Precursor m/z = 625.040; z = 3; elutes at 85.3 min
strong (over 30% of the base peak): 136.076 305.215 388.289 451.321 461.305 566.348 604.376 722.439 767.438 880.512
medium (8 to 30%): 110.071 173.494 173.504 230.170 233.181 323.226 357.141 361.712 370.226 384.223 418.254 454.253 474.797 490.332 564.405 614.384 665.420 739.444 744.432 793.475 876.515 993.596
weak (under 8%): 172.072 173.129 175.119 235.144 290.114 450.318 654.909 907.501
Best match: K[+304.2071]GNYILSAGVDK[+304.2071], fairly high; else [+304.2071]-KGNYILSAGVDK[+304.2071], very low
Chemical formula: C72[13C]14H143N17[15N]4O24
Calculated monoisotopic mass: 1872.0966 Da
Explained intensity: 56%
Bonds covered: 8 of 11
From protein: F-box-like/WD repeat-containing protein TBL1X (Tbl1x, Q9QXE7)
Taxon: Mus musculus
Residues whose order the peaks leave open: K1-G2, I5-S7
Interpreted peaks (best match): 136.076 [imm. Y] | 172.072 [int. GN] | 305.215 [cleaved tag] | 384.223 [b4++] | 451.321 [y1] | 490.332 [b2] | 566.348 [y2] | 604.376 [b3] | 665.420 [y3] | 722.439 [y4] | 739.444 [a4] | 767.438 [b4] | 793.475 [y5]

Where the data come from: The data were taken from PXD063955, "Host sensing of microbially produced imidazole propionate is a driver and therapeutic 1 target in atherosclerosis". The sample originates from Mus musculus. The protease here was trypsin. MS2 spectra: HCD, acquired on Orbitrap Fusion.